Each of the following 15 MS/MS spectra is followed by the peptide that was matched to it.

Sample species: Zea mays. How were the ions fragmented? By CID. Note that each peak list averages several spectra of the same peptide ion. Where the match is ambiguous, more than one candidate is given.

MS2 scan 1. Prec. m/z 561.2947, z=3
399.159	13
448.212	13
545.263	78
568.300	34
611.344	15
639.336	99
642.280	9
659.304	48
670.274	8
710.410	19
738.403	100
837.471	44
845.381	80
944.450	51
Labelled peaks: 448.212 = y3 +WDK, 545.263 = y4 +P, 659.304 = y5 +N, 845.381 = y6 +W, 944.450 = y7 +V, 568.300 = b6, 639.336 = b7 +A, 738.403 = b8 +V, 837.471 = b9 +V, 642.280 = y5-NH3, 611.344 = a7, 710.410 = a8, 399.159 = int(PWD)
Peptide call: KGGLPDAVVWNPWDK
Estimated confidence: very high
Other candidates: none found
PTMs: none; Theoretical neutral mass: 1680.8624 Da; Intensity explained: 99%; Backbone bonds with an ion: 7 of 14

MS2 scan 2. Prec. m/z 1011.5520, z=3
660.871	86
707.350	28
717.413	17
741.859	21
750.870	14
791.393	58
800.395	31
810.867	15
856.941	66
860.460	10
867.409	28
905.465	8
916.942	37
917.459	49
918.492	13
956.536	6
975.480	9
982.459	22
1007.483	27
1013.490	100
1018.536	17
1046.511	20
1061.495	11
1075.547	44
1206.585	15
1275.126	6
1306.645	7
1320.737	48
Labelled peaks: 956.536 = y9, 1320.737 = y13, 660.871 = y13++, 717.413 = y14++ +L, 975.480 = b10, 1046.511 = b11 +A, 707.350 = b15++, 750.870 = b16++ +S, 800.395 = b17++ +V, 856.941 = b18++ +L, 905.465 = b19++ +P, 741.859 = b16-H2O++, 791.393 = b17-H2O++
Peptide call: HVAVEEAPAAAPAQASVLPPAVPTQELAAVK
Estimated confidence: high
Other candidates: none found
PTMs: none; Theoretical neutral mass: 3031.6342 Da; Intensity explained: 50%; Backbone bonds with an ion: 8 of 30

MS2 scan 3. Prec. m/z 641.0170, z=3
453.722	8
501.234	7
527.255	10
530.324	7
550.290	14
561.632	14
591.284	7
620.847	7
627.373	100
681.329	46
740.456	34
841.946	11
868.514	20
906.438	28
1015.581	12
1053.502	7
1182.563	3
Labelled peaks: 530.324 = y4, 627.373 = y5 +P, 740.456 = y6 +L, 868.514 = y7 +Q, 1015.581 = y8 +F, 620.847 = y10++ +PQ, 550.290 = b5, 681.329 = b6 +M, 906.438 = b8 +PQ, 453.722 = b8++, 1053.502 = b9 +F, 527.255 = b9++, 591.284 = b10++ +Q, 501.234 = int(PQFQ)
Peptide call: IIHDAMPQFQLPEILR
Estimated confidence: high
Other candidates: none found
PTMs: none; Theoretical neutral mass: 1920.0291 Da; Intensity explained: 92%; Backbone bonds with an ion: 7 of 15

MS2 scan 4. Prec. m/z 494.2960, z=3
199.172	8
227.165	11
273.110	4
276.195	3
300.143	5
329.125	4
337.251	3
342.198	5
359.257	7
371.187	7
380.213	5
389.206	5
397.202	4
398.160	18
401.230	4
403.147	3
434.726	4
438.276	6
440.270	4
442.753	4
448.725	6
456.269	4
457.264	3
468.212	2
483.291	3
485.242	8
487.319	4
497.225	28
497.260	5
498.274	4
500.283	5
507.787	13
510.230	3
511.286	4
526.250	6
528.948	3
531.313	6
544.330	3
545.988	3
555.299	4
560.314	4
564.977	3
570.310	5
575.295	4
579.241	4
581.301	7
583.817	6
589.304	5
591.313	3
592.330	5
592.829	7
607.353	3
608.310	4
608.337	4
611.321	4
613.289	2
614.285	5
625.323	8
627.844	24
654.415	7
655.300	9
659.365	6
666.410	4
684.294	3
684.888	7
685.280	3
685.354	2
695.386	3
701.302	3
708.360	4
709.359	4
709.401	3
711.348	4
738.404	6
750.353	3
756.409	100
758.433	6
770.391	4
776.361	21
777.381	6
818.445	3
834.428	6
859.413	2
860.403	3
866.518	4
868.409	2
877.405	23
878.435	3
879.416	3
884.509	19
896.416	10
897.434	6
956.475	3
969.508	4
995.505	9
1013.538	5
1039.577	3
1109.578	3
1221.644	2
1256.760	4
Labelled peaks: 359.257 = y3 +VIK, 487.319 = y5 +GA, 544.330 = y6 +G, 659.365 = y7 +D, 756.409 = y8 +P, 884.509 = y9 +K, 442.753 = y9++, 1013.538 = y10 +E, 592.330 = y12++ +GL, 627.844 = y13++ +A, 227.165 = b2 +II, 1221.644 = b13, 611.321 = b13++, 738.404 = y8-H2O, 866.518 = y9-H2O, 995.505 = y10-H2O, 498.274 = y10-H2O++, 1109.578 = y11-NH3, 555.299 = y11-NH3++, 583.817 = y12-NH3++, 199.172 = a2, 300.143 = int(GLE), 371.187 = int(AGLE), 398.160 = int(PDGGA), 497.225 = int(PDGGAV), 592.829 = y12++ iso1
Peptide call: IIAGLEKPDGGAVIK
Estimated confidence: very high
Other candidates: none found
PTMs: none; Theoretical neutral mass: 1479.8661 Da; Intensity explained: 46%; Backbone bonds with an ion: 10 of 14

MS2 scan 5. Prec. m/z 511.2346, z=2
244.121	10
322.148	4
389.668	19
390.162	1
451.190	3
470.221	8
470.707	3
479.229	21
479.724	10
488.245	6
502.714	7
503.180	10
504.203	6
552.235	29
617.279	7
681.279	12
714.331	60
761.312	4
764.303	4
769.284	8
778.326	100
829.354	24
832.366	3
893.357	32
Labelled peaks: 322.148 = y2 +M(+15.99)R, 451.190 = y3 +E, 552.235 = y4 +T, 681.279 = y5 +E, 778.326 = y6 +P, 389.668 = y6++, 893.357 = y7 +D, 244.121 = b2 +KD, 470.221 = b4 +PE, 488.245 = y4-CH4SO, 617.279 = y5-CH4SO, 714.331 = y6-CH4SO, 761.312 = y6-NH3, 829.354 = y7-CH4SO, 479.229 = parent-CH4SO++, 502.714 = parent-NH3++, 479.724 = parent-CH4SO++ iso1
Peptide call: KDPETEM(+15.99)R
Estimated confidence: very high
Other candidates: none found
PTMs: oxidation on M7; Theoretical neutral mass: 1020.4546 Da; Intensity explained: 91%; Backbone bonds with an ion: 6 of 7

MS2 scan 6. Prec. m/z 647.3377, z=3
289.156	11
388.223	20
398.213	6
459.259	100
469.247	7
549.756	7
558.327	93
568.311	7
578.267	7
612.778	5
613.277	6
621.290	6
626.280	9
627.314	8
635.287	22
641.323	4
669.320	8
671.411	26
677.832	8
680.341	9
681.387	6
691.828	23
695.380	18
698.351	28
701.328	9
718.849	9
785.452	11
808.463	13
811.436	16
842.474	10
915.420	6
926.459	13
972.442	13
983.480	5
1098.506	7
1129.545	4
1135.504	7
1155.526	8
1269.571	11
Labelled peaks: 289.156 = y3 +GGR, 388.223 = y4 +V, 459.259 = y5 +A, 558.327 = y6 +V, 671.411 = y7 +L, 785.452 = y8 +N, 842.474 = y9 +G, 1129.545 = y12 +DGD, 398.213 = b3 +IFH, 469.247 = b4 +A, 627.314 = b6 +GT, 698.351 = b7 +A, 811.436 = b8 +L, 926.459 = b9 +D, 983.480 = b10 +G, 1098.506 = b11 +D, 549.756 = b11++, 1155.526 = b12 +G, 578.267 = b12++, 1269.571 = b13 +N, 635.287 = b13++, 691.828 = b14++ +L, 680.341 = b7-H2O, 626.280 = b13-H2O++, 641.323 = parent-H2O+++
Peptide call: IFHAGTALDGDGNLVAVGGR
Estimated confidence: very high
Other candidates: none found
PTMs: none; Theoretical neutral mass: 1938.9912 Da; Intensity explained: 79%; Backbone bonds with an ion: 14 of 19

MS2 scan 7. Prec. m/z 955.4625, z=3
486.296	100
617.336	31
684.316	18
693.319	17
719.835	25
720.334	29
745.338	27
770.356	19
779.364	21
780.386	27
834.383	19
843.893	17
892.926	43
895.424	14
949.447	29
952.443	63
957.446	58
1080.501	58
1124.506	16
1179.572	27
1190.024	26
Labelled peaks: 486.296 = y4, 617.336 = y5 +M, 895.424 = y7 +DY, 952.443 = y8 +G, 1080.501 = y9 +Q, 1179.572 = y10 +V, 745.338 = b8, 693.319 = b14++, 779.364 = b16++ +AT, 892.926 = b18++ +QV, 1124.506 = b22++, 1190.024 = b23++ +M, 684.316 = b14-H2O++, 719.835 = b15-H2O++, 770.356 = b16-H2O++, 834.383 = b17-H2O++, 949.447 = parent-H2O+++, 720.334 = b15-H2O++ iso1
Peptide call: KANAGDSTPEELATATQVQGDYMPITR
Estimated confidence: high
Other candidates: none found
PTMs: none; Theoretical neutral mass: 2863.3658 Da; Intensity explained: 85%; Backbone bonds with an ion: 9 of 26

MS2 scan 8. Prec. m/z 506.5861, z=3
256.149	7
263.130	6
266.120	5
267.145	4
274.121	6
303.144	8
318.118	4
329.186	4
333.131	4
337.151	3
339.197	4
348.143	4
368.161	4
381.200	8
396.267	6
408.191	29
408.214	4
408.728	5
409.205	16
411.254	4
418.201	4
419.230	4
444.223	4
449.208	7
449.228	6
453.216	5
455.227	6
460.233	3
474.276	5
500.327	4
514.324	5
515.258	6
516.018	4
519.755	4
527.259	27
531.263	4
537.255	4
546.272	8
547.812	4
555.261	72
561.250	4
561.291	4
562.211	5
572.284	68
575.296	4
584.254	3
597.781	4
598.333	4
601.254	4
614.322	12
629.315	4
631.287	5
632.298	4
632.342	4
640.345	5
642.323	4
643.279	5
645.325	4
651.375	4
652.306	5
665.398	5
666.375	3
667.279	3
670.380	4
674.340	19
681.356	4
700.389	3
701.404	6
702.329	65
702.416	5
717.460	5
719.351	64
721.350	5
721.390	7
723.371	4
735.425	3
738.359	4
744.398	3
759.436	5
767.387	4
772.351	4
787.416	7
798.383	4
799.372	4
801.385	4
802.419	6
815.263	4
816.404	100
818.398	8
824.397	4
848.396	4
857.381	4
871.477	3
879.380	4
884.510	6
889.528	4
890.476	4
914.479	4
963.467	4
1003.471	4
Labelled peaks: 329.186 = y3 +GPR, 515.258 = y4 +W, 572.284 = y5 +G, 719.351 = y6 +F, 816.404 = y7 +P, 963.467 = y8 +F, 418.201 = y11+++ +AAF, 266.120 = b2 +HQ, 337.151 = b3 +A, 408.191 = b4 +A, 555.261 = b5 +F, 702.329 = b6 +F, 799.372 = b7 +P, 1003.471 = b9 +FG, 537.255 = b5-H2O, 527.259 = a5, 449.208 = int(FPFG)
Peptide call: HQAAFFPFGWGPR
Estimated confidence: very high
Other candidates: none found
PTMs: none; Theoretical neutral mass: 1516.7364 Da; Intensity explained: 53%; Backbone bonds with an ion: 9 of 12

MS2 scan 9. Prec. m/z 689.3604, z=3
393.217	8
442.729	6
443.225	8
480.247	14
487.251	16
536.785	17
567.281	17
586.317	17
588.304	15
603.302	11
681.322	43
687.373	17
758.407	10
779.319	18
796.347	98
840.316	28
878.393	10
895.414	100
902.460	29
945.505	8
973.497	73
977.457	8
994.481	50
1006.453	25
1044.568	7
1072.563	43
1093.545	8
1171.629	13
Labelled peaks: 393.217 = y3 +AFR, 480.247 = y4 +S, 567.281 = y5 +S, 681.322 = y6 +N, 796.347 = y7 +D, 895.414 = y8 +V, 994.481 = y9 +V, 1093.545 = y10 +V, 588.304 = b6, 687.373 = b7 +V, 758.407 = b8 +A, 902.460 = b10 +SG, 973.497 = b11 +A, 487.251 = b11++, 1072.563 = b12 +V, 536.785 = b12++, 1171.629 = b13 +V, 586.317 = b13++, 779.319 = y7-NH3, 878.393 = y8-NH3, 977.457 = y9-NH3, 442.729 = b10-H2O++, 443.225 = b10-NH3++, 945.505 = a11, 1044.568 = a12
Peptide call: KYGPAAVASGAVVVDNSSAFR
Estimated confidence: very high
Other candidates: none found
PTMs: none; Theoretical neutral mass: 2065.0593 Da; Intensity explained: 91%; Backbone bonds with an ion: 12 of 20

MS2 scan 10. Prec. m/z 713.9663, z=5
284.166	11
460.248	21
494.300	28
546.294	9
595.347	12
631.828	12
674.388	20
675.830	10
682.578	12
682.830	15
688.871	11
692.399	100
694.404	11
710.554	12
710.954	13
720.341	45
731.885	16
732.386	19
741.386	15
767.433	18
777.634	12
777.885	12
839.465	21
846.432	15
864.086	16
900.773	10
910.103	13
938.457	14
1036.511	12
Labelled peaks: 284.166 = y2 +HK, 494.300 = y4 +PI, 595.347 = y5 +T, 692.399 = y6 +P, 839.465 = y7 +F, 741.386 = y13++, 938.457 = y16++ +PC(+57.02)H, 460.248 = b4, 767.433 = b7 +PPL, 631.828 = b11++, 731.885 = b13++ +LS, 864.086 = b23+++, 674.388 = y6-H2O, 732.386 = y13-H2O++, 710.554 = parent-NH3^5, 546.294 = int(PTPIH)
Peptide call: KPYAPPLWATHLSPMPC(+57.02)HTFSLGHFPTPIHK
Estimated confidence: high
Other candidates: none found
PTMs: carbamidomethylation on C17; Theoretical neutral mass: 3564.7951 Da; Intensity explained: 64%; Backbone bonds with an ion: 12 of 30

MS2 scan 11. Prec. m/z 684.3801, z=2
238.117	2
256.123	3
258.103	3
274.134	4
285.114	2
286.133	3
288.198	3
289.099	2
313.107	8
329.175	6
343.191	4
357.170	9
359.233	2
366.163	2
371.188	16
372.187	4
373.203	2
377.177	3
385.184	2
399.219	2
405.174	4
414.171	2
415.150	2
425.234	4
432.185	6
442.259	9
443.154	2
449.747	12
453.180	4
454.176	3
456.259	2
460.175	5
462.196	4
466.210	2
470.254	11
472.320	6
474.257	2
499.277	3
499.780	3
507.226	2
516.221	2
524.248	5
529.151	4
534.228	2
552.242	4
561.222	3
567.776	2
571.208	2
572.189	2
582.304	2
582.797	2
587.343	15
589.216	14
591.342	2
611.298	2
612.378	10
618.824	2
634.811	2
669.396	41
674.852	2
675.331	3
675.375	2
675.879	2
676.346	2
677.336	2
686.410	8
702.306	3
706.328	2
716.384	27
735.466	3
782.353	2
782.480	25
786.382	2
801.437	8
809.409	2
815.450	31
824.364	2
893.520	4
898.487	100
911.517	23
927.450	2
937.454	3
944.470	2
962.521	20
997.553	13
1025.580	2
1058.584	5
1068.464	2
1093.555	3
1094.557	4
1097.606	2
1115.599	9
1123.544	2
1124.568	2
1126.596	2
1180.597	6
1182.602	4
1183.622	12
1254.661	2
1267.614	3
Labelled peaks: 288.198 = y2 +LR, 474.257 = y4 +GE, 587.343 = y5 +L, 686.410 = y6 +V, 801.437 = y7 +D, 898.487 = y8 +P, 449.747 = y8++, 997.553 = y9 +V, 499.277 = y9++, 1126.596 = y10 +E, 1183.622 = y11 +G, 1254.661 = y12 +A, 371.188 = b4, 470.254 = b5 +V, 618.824 = y12-H2O++, 343.191 = a4, 442.259 = a5, 258.103 = int(AGE), 286.133 = int(GEV), 357.170 = int(AGEV), 399.219 = int(VLGE), 425.234 = int(PDVL), 611.298 = int(PDVLGE), 372.187 = b4 iso1, 499.780 = y9++ iso1
Peptide call: LAGEVPDVLGELR
Estimated confidence: very high
Other candidates: none found
PTMs: none; Theoretical neutral mass: 1366.7456 Da; Intensity explained: 40%; Backbone bonds with an ion: 10 of 12

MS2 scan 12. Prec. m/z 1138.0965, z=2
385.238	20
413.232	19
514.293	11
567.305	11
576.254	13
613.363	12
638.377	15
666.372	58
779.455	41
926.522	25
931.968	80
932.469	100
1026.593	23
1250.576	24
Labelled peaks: 576.254 = y5, 1250.576 = y11, 931.968 = y17++, 413.232 = b4, 567.305 = b6 +PG, 666.372 = b7 +V, 779.455 = b8 +L, 926.522 = b9 +F, 385.238 = a4, 638.377 = a7, 514.293 = int(PGVLF), 613.363 = int(PGVLFV), 932.469 = y17++ iso1
Peptide call: LEGLPGVLFVLPDSYVDAENK
Estimated confidence: high
Other candidates: none found
PTMs: none; Theoretical neutral mass: 2274.1784 Da; Intensity explained: 95%; Backbone bonds with an ion: 7 of 20

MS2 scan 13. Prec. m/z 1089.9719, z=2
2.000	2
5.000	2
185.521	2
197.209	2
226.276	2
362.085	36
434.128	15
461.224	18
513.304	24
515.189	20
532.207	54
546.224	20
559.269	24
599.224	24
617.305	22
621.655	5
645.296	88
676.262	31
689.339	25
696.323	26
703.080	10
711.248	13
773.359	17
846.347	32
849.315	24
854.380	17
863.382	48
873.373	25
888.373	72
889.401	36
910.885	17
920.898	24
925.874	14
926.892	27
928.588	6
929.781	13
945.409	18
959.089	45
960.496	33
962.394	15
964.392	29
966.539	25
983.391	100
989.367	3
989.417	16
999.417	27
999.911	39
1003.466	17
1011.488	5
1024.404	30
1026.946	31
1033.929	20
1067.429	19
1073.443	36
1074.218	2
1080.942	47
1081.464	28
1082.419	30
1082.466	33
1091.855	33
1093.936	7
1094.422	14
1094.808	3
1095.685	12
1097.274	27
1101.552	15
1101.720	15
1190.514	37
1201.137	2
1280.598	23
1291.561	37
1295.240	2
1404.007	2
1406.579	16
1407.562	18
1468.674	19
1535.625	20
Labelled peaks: 711.248 = y5, 1190.514 = y9, 1291.561 = y10 +T, 1406.579 = y11 +D, 925.874 = y15++, 546.224 = b5, 645.296 = b6 +V, 773.359 = b7 +Q, 888.373 = b8 +D, 989.417 = b9 +T, 1468.674 = b13, 999.417 = b17++, 1024.404 = y17-H2O++, 1073.443 = b10-NH3, 910.885 = b16-NH3++, 617.305 = a6, 1080.942 = parent-H2O++, 1081.464 = parent-NH3++, 999.911 = b17++ iso1, 1407.562 = y11 iso1
Peptide call: ITNC(+57.02)GVQDTTQIHTHMC(+57.02)Y
Estimated confidence: high
Other candidates: none found
PTMs: carbamidomethylation on C4 and carbamidomethylation on C17; Theoretical neutral mass: 2177.9292 Da; Intensity explained: 34%; Backbone bonds with an ion: 8 of 17

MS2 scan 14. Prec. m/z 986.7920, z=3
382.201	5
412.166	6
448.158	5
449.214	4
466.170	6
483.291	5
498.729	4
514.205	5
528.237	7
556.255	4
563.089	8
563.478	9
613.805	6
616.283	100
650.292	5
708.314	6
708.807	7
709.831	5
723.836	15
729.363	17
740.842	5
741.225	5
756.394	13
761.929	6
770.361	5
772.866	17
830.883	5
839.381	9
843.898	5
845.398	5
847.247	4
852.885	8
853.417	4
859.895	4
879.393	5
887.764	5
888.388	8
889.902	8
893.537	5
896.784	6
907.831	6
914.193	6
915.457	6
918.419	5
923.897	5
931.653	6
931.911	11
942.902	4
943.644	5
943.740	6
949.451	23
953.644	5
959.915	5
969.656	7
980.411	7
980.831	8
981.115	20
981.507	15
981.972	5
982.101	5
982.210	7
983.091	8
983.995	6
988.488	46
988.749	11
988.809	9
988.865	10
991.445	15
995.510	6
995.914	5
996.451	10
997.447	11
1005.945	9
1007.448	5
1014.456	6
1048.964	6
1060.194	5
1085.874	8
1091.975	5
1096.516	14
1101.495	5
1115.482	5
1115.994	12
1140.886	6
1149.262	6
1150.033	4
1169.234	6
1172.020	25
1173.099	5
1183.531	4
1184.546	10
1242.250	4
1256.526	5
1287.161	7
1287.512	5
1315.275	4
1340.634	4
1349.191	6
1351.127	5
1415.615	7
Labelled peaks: 616.283 = y6, 729.363 = y7 +I, 949.451 = y9 +GY, 1096.516 = y10 +F, 1183.531 = y11 +S, 830.883 = y15++, 528.237 = b9++, 772.866 = b14++, 852.885 = b15++ +C(+57.02), 888.388 = b16++ +A, 931.911 = b17++ +S, 1115.482 = b20++ +FGY, 1172.020 = b21++ +I, 879.393 = b16-H2O++, 996.451 = b18-H2O++, 981.115 = parent-NH3+++, 466.170 = int(C(+57.02)ASF), 1115.994 = b20++ iso1
Peptide call: IPEGHQYETVSGFVC(+57.02)ASFGYIPEEGGK
Estimated confidence: high
Other candidates: none found
PTMs: carbamidomethylation on C15; Theoretical neutral mass: 2957.3542 Da; Intensity explained: 35%; Backbone bonds with an ion: 9 of 26

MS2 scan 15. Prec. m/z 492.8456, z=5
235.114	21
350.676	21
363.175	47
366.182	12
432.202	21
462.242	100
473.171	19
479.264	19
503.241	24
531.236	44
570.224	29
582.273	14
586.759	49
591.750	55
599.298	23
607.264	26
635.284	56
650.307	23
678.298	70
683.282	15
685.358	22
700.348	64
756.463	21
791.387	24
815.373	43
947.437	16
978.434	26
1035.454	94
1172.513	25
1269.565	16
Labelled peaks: 363.175 = y3 +GMR, 462.242 = y4 +V, 599.298 = y5 +H, 700.348 = y6 +T, 350.676 = y6++, 815.373 = y7 +D, 978.434 = y8 +Y, 1035.454 = y9 +G, 1172.513 = y10 +H, 586.759 = y10++, 1269.565 = y11 +P, 635.284 = y11++, 791.387 = b7, 582.273 = y5-NH3, 235.114 = int(PH), 473.171 = int(HGYD), 570.224 = int(PHGYD)
Peptide call: IANAHHFISSLPHGYDTHVGMR
Estimated confidence: high
Other candidates: none found
PTMs: none; Theoretical neutral mass: 2459.1917 Da; Intensity explained: 65%; Backbone bonds with an ion: 10 of 21